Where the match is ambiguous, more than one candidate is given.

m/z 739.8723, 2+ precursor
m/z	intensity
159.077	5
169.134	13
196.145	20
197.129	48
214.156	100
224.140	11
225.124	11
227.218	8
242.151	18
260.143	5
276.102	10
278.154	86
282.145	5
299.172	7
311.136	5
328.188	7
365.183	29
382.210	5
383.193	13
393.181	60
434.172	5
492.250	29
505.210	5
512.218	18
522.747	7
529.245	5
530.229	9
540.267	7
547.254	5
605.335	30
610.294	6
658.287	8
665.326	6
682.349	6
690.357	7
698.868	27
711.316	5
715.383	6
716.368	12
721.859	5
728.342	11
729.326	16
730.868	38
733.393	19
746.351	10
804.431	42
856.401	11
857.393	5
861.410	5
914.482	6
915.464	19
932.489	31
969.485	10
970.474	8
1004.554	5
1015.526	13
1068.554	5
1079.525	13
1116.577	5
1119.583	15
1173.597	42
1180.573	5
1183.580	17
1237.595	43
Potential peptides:
1. QIGTM(+15.99)QAQLVDMK - 0.99
Modified residues: oxidation on M5; Formula: C61H107N17O21S2; Theoretical neutral mass: 1477.7269 Da; Precursor error: +2.1 ppm; Cleavages seen: 10 of 12; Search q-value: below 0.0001; From protein: Myosin-9 isoform X1 (myh9b, A0AC58J082); Species: Danio rerio; Measured neutral mass: 1477.730 Da; Order taken from the database: Q1-I2, M12-K13
Peak annotations:
159.077	5	int GT
169.134	13	unknown
196.145	20	unknown
197.129	48	unknown
214.156	100	a2
224.140	11	b2-H2O
225.124	11	b2-NH3
227.218	8	unknown
242.151	18	b2
260.143	5	y2-H2O
276.102	10	int M(+15.99)Q
278.154	86	y2
282.145	5	b3-NH3
299.172	7	b3
311.136	5	unknown
328.188	7	int LVD
365.183	29	unknown
382.210	5	b4-H2O
383.193	13	b4-NH3
393.181	60	y3
434.172	5	int GTM(+15.99)Q
492.250	29	y4
505.210	5	unknown
512.218	18	unknown
522.747	7	unknown
529.245	5	b5-H2O
530.229	9	b5-NH3
540.267	7	y9²⁺
547.254	5	b5
605.335	30	y5
610.294	6	y11-H2O²⁺
658.287	8	b6-NH3
665.326	6	unknown
682.349	6	b7-CH4SO
690.357	7	unknown
698.868	27	unknown
711.316	5	unknown
715.383	6	y6-H2O
716.368	12	y6-NH3
721.859	5	unknown
728.342	11	b7-H2O
729.326	16	b7-NH3
730.868	38	prec-H2O²⁺
733.393	19	y6
746.351	10	b7
804.431	42	y7
856.401	11	b8-H2O
857.393	5	b8-NH3
861.410	5	unknown
914.482	6	y8-H2O
915.464	19	y8-NH3
932.489	31	y8
969.485	10	b9-H2O
970.474	8	b9-NH3
1004.554	5	unknown
1015.526	13	y9-CH4SO
1068.554	5	b10-H2O
1079.525	13	y9
1116.577	5	y10-CH4SO
1119.583	15	unknown
1173.597	42	y11-CH4SO
1180.573	5	y10
1183.580	17	b11-H2O
1237.595	43	y11

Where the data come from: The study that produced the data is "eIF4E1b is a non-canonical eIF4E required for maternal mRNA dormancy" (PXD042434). Organism(s): Danio rerio. enzyme=trypsin. Note that fragmentation was by HCD.